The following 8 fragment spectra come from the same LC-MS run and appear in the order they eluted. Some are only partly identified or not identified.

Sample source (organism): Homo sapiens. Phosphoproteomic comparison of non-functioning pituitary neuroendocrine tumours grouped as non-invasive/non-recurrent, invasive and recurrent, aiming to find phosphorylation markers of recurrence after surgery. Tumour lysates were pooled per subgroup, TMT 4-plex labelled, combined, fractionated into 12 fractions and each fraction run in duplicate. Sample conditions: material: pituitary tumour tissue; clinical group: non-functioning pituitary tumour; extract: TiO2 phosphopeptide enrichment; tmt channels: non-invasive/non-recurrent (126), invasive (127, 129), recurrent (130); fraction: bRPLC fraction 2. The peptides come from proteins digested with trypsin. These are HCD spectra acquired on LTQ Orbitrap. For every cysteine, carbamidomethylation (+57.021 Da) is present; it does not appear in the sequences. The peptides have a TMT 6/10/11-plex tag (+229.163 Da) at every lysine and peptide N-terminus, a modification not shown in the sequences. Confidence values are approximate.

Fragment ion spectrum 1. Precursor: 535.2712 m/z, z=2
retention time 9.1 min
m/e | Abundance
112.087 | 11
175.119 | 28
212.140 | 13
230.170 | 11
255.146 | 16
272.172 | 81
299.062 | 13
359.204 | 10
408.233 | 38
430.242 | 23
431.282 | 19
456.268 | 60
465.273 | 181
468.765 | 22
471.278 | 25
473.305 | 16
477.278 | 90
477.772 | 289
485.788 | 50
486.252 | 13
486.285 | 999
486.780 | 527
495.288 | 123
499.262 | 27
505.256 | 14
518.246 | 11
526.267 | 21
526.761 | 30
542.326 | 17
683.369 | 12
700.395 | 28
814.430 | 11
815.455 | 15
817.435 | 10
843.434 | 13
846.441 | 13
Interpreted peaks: 175.119: y1 +R, 272.172: y2 +P, 359.204: y3 +S, 430.242: y4 +A, 473.305: b2 +SR, 255.146: y2-NH3, 499.262: y5-H3PO4, 542.326: b3-H3PO4, 700.395: b5-H3PO4, 486.285: prec-H3PO4²⁺, 526.267: prec-H2O²⁺, 526.761: prec-NH3²⁺, 112.087: imm R-NH3, 230.170: cleaved tag
Candidate: SRS[+79.9663]ASPR [95%]
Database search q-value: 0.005; Taxon: Homo sapiens

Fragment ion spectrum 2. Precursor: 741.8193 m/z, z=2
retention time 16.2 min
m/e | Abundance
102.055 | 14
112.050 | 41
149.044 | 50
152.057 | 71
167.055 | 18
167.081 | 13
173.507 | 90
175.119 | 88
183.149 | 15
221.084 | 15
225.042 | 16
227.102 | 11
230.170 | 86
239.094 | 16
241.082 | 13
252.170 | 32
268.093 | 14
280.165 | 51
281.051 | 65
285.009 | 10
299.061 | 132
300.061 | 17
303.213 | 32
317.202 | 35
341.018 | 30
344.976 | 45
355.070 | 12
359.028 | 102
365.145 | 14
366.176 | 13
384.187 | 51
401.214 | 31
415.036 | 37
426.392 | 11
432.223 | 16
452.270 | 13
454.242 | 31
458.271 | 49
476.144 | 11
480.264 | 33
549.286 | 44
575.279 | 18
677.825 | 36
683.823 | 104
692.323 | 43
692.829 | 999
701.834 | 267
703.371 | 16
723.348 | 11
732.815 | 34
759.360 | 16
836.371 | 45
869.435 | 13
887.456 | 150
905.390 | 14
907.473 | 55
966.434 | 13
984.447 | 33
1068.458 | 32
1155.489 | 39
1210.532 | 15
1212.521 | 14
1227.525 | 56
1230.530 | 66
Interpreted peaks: 175.119: y1 +R, 401.214: y3 +PE, 575.279: y5 +SS, 836.371: y8 +SSS, 317.202: b1 +S, 480.264: b2 +Y, 384.187: y3-NH3, 905.390: y9-H3PO4, 1068.458: y10-H3PO4, 549.286: b3-H3PO4, 723.348: b5-H3PO4, 984.447: b8-H3PO4, 1210.532: b10-H3PO4, 452.270: a2, 692.829: prec-H3PO4²⁺, 732.815: prec-H2O²⁺, 227.102: int PE, 102.055: imm E, 230.170: cleaved tag
Candidate: SYS[+79.9663]SSSSSPER [98%]
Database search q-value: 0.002; Taxon: Homo sapiens

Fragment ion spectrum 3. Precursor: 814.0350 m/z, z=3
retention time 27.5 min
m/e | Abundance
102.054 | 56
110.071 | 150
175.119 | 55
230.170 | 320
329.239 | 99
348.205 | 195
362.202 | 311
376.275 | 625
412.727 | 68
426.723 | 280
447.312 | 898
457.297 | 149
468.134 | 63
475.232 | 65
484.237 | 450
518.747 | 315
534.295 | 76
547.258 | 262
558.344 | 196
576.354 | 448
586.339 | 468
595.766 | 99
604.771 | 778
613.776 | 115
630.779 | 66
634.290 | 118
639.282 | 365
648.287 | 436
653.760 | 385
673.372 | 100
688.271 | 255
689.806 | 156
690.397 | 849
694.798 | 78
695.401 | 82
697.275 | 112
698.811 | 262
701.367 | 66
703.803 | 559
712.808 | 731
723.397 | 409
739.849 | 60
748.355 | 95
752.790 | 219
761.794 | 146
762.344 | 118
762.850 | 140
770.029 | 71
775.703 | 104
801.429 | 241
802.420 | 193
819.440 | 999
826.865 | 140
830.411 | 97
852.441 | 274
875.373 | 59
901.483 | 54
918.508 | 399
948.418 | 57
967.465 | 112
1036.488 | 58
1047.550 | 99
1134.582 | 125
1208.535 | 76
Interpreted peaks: 376.275: y1 +K, 447.312: y2 +A, 576.354: y3 +E, 690.397: y4 +N, 819.440: y5 +E, 918.508: y6 +V, 1047.550: y7 +E, 1134.582: y8 +S, 329.239: b1 +V, 457.297: b2 +Q, 586.339: b3 +E, 723.397: b4 +H, 362.202: b4²⁺, 852.441: b5 +E, 426.723: b5²⁺, 967.465: b6 +D, 484.237: b6²⁺, 653.760: b9²⁺ +S[+79.9663]GD, 697.275: b10²⁺ +S, 761.794: b11²⁺ +E, 673.372: y4-NH3, 801.429: y5-H2O, 802.420: y5-NH3, 901.483: y6-NH3, 475.232: b6-H2O²⁺, 1036.488: b7-H3PO4, 518.747: b7-H3PO4²⁺, 547.258: b8-H3PO4²⁺, 1208.535: b9-H3PO4, 604.771: b9-H3PO4²⁺, 648.287: b10-H3PO4²⁺, 688.271: b10-H2O²⁺, 712.808: b11-H3PO4²⁺, 752.790: b11-H2O²⁺, 762.344: b12-H3PO4²⁺, 826.865: b13-H3PO4²⁺, 558.344: a3, 695.401: a4, 102.054: imm E, 110.071: imm H, 230.170: cleaved tag, 762.850: b12-H3PO4²⁺ M+1
Candidate: VQEHEDS[+79.9663]GDSEVENEAK [99%]
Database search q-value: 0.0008; Taxon: Homo sapiens

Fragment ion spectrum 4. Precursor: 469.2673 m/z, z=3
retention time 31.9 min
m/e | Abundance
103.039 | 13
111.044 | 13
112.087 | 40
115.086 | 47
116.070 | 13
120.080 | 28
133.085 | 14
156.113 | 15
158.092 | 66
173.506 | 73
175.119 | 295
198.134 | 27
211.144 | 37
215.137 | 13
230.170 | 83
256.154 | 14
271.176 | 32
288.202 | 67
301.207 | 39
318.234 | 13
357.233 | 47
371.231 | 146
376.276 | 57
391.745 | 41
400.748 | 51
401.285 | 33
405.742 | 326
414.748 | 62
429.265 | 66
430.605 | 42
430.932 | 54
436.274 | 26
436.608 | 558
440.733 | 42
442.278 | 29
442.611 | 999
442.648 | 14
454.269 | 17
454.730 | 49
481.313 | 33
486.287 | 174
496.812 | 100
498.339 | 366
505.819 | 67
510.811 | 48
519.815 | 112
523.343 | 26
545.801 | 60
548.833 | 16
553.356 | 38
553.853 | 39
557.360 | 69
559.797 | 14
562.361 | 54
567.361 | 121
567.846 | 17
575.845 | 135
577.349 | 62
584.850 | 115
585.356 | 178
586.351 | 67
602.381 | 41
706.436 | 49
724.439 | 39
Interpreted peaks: 175.119: y1 +R, 288.202: y2 +L, 401.285: y3 +L, 498.339: y4 +P, 301.207: b1 +A, 429.265: b2 +Q, 486.287: b3 +G, 585.356: b4 +V, 371.231: b5²⁺ +R, 454.730: b6²⁺ +S[+79.9663], 559.797: b8²⁺ +PL, 158.092: y1-NH3, 271.176: y2-NH3, 481.313: y4-NH3, 567.361: y5-H3PO4, 405.742: b6-H3PO4²⁺, 454.269: b7-H3PO4²⁺, 510.811: b8-H3PO4²⁺, 557.360: a4, 436.608: prec-H3PO4³⁺, 211.144: int PL, 112.087: imm R-NH3, 230.170: cleaved tag
Candidate: AQGVRS[+79.9663]PLLR [99%]
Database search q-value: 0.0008; Taxon: Homo sapiens

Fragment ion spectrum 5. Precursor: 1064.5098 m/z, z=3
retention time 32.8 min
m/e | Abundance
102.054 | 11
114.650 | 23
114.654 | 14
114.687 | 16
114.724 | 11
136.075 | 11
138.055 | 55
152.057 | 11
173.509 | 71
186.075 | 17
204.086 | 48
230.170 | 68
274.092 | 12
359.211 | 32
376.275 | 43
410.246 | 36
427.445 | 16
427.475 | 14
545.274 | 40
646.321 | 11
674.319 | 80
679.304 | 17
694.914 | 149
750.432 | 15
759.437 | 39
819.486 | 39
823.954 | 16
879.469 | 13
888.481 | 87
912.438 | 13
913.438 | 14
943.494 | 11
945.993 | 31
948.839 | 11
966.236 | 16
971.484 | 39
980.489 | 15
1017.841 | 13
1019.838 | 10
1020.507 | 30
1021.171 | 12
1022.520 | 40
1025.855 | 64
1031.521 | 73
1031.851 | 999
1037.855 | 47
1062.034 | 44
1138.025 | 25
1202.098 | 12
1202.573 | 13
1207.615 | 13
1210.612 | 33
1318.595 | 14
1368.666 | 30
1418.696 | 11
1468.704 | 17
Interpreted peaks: 376.275: y1 +K, 819.486: y5, 410.246: y5²⁺, 694.914: y8²⁺ +PKD, 759.437: y9²⁺ +E, 823.954: y10²⁺ +E, 888.481: y11²⁺ +E, 945.993: y12²⁺ +D, 359.211: b1 +E, 545.274: b3 +GE, 674.319: b4 +E, 971.484: b7 +PTV, 750.432: y9-H2O²⁺, 879.469: y11-H2O²⁺, 1062.034: y14-H3PO4²⁺, 1210.612: y17-H3PO4²⁺, 1318.595: b10-H3PO4, 1138.025: b16-H3PO4²⁺, 646.321: a4, 943.494: a7, 1031.851: prec-H3PO4³⁺, 102.054: imm E, 136.075: imm Y, 230.170: cleaved tag
Candidate: EGEEPTVYS[+79.9663]DEEEPKDESARK [99%]
Taxon: Homo sapiens

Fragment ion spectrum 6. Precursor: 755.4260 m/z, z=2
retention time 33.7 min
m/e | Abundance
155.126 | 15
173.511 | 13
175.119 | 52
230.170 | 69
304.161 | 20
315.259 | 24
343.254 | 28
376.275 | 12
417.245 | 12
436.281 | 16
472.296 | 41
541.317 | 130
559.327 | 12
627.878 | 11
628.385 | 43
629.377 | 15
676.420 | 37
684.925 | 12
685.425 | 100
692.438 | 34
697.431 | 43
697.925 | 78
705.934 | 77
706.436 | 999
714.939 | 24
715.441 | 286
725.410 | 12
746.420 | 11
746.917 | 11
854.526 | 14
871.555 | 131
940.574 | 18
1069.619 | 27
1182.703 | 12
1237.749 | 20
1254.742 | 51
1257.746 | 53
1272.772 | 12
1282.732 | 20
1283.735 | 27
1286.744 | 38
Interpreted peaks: 175.119: y1 +R, 304.161: y2 +E, 417.245: y3 +L, 871.555: y5 +PK, 436.281: y5²⁺, 343.254: b1 +I, 472.296: b2 +E, 854.526: y5-NH3, 940.574: y6-H3PO4, 1069.619: y7-H3PO4, 541.317: b3-H3PO4, 1237.749: b7-H3PO4, 315.259: a1, 706.436: prec-H3PO4²⁺, 746.420: prec-H2O²⁺, 746.917: prec-NH3²⁺, 230.170: cleaved tag
Candidate: IES[+79.9663]PKLER [99%]
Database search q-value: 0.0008; Taxon: Homo sapiens

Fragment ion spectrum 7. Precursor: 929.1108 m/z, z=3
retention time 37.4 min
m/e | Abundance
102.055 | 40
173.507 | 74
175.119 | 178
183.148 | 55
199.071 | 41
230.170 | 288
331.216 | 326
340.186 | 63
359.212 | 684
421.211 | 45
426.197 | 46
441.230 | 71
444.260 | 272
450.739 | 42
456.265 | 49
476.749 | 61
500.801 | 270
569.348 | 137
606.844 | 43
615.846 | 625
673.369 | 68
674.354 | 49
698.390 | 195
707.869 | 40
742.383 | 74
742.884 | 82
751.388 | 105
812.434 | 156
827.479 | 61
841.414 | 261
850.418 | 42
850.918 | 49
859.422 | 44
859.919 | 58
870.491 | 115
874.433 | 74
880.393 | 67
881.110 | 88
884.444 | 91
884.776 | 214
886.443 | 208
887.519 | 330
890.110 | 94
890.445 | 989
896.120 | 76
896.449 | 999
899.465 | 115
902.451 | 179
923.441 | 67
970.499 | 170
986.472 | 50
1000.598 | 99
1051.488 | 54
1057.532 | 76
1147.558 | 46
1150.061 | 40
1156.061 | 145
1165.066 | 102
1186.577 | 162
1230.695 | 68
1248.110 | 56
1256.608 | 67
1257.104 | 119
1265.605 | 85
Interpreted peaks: 175.119: y1 +R, 331.216: y3²⁺ +KE, 887.519: y5 +PE, 444.260: y5²⁺, 1000.598: y6 +L, 500.801: y6²⁺, 1230.695: y8 +TE, 615.846: y8²⁺, 359.212: b1 +E, 456.265: b2 +P, 569.348: b3 +L, 698.390: b4 +E, 812.434: b5 +N, 899.465: b6 +S, 970.499: b7 +A, 1057.532: b8 +S, 1186.577: b9 +E, 870.491: y5-NH3, 606.844: y8-H2O²⁺, 707.869: y10-H3PO4²⁺, 751.388: y11-H3PO4²⁺, 859.422: y13-H3PO4²⁺, 1165.066: y19-H3PO4²⁺, 1257.104: b19-H3PO4²⁺, 896.449: prec-H3PO4³⁺, 923.441: prec-NH3³⁺, 340.186: int PLE, 102.055: imm E, 230.170: cleaved tag, 859.919: y13-H3PO4²⁺ M+1
Candidate: EPLENSASESS[+79.9663]DTELPEKER [85%] or EPLENSASES[+79.9663]SDTELPEKER [10%]
Localization is not certain.
Taxon: Homo sapiens

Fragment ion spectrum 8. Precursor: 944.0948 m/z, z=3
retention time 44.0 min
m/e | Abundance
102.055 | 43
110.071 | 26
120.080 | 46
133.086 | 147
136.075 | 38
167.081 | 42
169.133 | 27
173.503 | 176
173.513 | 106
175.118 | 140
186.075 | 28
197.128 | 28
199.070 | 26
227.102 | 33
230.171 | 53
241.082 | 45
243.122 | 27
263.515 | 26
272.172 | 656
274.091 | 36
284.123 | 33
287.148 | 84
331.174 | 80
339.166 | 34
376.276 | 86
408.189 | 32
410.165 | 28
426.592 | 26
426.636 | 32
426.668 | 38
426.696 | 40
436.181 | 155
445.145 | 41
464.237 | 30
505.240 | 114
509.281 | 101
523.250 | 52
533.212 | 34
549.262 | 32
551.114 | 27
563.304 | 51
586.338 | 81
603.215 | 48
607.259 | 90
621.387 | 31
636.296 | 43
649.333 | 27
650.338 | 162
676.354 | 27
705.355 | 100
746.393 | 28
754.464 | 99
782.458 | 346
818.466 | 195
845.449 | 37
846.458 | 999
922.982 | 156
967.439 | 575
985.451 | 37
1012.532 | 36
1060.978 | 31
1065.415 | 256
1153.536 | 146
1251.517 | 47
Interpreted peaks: 175.118: y1 +R, 272.172: y2 +P, 607.259: y5 +PAS[+79.9663], 1065.415: y9, 533.212: y9²⁺, 1251.517: y11 +SV, 464.237: b2 +SM[+15.9949], 563.304: b3 +V, 650.338: b4 +S, 846.458: b6 +PV, 509.281: y5-H3PO4, 967.439: y9-H3PO4, 1153.536: y11-H3PO4, 586.338: b4-CH4SO, 782.458: b6-CH4SO, 1012.532: b8-H3PO4, 818.466: a6, 169.133: int PV-CO, 197.128: int PV, 230.171: cleaved tag
Candidate: SM[+15.9949]VSPVPS[+79.9663]PTGTISVPNSCPAS[+79.9663]PR [80%]